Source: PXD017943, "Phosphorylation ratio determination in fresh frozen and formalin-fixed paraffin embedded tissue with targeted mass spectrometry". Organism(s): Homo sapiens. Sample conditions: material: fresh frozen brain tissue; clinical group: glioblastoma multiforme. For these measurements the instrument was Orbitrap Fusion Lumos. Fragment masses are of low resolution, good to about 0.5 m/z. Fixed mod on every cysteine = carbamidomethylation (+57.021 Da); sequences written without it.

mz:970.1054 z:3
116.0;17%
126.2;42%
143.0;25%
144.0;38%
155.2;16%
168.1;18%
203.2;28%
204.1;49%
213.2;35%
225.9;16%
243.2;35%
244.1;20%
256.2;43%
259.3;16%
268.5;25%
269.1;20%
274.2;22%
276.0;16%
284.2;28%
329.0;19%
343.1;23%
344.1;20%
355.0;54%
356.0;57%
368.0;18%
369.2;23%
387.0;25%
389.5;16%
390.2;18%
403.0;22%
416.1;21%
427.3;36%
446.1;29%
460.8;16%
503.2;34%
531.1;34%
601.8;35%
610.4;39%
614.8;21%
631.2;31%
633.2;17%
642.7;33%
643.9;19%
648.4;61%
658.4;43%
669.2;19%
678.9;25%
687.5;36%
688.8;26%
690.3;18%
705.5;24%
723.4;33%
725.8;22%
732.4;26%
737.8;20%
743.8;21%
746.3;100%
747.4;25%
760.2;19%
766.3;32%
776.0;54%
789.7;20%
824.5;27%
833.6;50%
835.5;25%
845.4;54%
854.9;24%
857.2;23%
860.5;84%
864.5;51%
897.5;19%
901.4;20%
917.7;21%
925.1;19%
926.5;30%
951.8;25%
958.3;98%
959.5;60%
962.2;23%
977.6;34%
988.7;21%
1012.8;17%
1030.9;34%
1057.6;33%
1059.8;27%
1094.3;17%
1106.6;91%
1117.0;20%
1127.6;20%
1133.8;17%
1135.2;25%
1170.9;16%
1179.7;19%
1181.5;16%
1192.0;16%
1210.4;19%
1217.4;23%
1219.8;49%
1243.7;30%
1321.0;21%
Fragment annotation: 416.1 is y3+ +DS[+79.9663]D | 503.2 is y4+ +S | 631.2 is y5+ +K | 746.3 is y6+ +D | 845.4 is y7+ +V | 958.3 is y8+ +L | 1057.6 is y9+ +V | 1243.7 is y11+ +DA | 864.5 is b9+ | 977.6 is b10+ +L | 1106.6 is b11+ +E | 1219.8 is b12+ +I | 610.4 is b12++ | 725.8 is b14++ +TE | 833.6 is b16++ +ES | 926.5 is b18++ +DA | 203.2 is y2-H3PO4+ | 648.4 is y6-H3PO4+ | 860.5 is y8-H3PO4+ | 824.5 is b16-H2O++ | 204.1 is a3+ | 917.7 is y17-H3PO4++ or b18-H2O++ | 959.5 is y8+ isotope
Ranking:
1. GSSPDVHALLEITEESDAVLVDKSDS[+79.9663]D, 70%
2. GSSPDVHALLEITEESDAVLVDKS[+79.9663]DSD, 30%
The site of the modification is ambiguous.
Source protein: Caveolae-associated protein 1 (CAVIN1, Q6NZI2); Species: Homo sapiens